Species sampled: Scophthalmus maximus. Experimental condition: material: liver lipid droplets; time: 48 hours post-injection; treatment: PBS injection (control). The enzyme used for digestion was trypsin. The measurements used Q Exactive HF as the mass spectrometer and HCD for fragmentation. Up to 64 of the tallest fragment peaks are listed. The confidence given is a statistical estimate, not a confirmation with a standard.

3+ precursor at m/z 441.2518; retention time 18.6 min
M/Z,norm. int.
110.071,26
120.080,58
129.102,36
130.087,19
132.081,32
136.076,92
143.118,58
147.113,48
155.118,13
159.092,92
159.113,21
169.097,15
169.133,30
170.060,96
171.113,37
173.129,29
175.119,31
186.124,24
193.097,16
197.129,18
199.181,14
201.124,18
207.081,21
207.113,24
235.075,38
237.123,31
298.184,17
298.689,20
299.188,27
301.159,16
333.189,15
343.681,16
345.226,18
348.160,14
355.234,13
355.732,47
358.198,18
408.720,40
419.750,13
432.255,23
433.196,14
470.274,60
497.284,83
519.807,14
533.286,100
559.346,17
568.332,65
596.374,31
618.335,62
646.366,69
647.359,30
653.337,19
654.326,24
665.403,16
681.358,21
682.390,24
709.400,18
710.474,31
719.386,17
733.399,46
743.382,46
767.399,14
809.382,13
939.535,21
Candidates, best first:
1. WPVTGVK[Carbamidomethyl]PAPGR (confidence 75%)
Assignments:
159.092 Imm-W
497.284 y5
568.332 y11 2+
470.274 y9 2+
175.119 y1
682.390 y6
939.535 y9
333.189 y6-NH3 2+
519.807 y10 2+
419.750 y8 2+